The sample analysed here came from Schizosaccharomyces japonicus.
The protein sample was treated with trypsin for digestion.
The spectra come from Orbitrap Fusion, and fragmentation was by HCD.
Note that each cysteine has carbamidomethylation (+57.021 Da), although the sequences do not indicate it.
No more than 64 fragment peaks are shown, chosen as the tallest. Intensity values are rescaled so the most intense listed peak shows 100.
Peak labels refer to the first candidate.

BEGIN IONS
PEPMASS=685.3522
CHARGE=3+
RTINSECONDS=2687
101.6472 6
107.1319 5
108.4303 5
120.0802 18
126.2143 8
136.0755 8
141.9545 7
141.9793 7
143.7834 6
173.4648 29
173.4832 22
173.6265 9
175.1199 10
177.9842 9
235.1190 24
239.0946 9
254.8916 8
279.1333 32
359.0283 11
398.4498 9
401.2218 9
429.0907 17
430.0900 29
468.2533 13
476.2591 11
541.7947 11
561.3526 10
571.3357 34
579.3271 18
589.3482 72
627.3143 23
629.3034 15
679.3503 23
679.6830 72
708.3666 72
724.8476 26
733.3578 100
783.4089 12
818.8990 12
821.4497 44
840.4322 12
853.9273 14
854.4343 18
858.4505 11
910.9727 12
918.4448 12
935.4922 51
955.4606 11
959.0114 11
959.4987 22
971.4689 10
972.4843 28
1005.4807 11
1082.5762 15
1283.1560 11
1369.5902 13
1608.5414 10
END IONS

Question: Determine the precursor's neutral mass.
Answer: The calculation (m/z − 1.00728) × 3 returns 2053.035 Da.

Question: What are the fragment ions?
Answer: 175.1199: y(1) +R, 579.3271: y(4) +EFK, 708.3666: y(5) +E, 821.4497: y(6) +I, 935.4922: y(7) +N, 468.2533: y(7)^2, 1082.5762: y(8) +F, 541.7947: y(8)^2, 627.3143: y(10)^2 +GN, 733.3578: y(12)^2 +PN(+0.98), 853.9273: y(15)^2 +AGL, 959.0114: y(17)^2 +PL, 235.1190: b(2) +HP, 476.2591: b(5) +LAG, 589.3482: b(6) +L, 401.2218: b(8)^2 +PN(+0.98), 858.4505: b(9) +G, 972.4843: b(10) +N, 724.8476: y(12)-NH3^2, 571.3357: b(6)-H2O, 783.4089: b(8)-H2O, 840.4322: b(9)-H2O, 955.4606: b(10)-NH3, 561.3526: a(6), 679.3503: precursor-H2O^3, 679.6830: precursor-NH3^3, 120.0802: Imm-F, 854.4343: y(15)^2 isotope

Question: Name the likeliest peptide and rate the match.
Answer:
  HPLAGLPN(+0.98)GNFNIEEFKR (prob. 98%)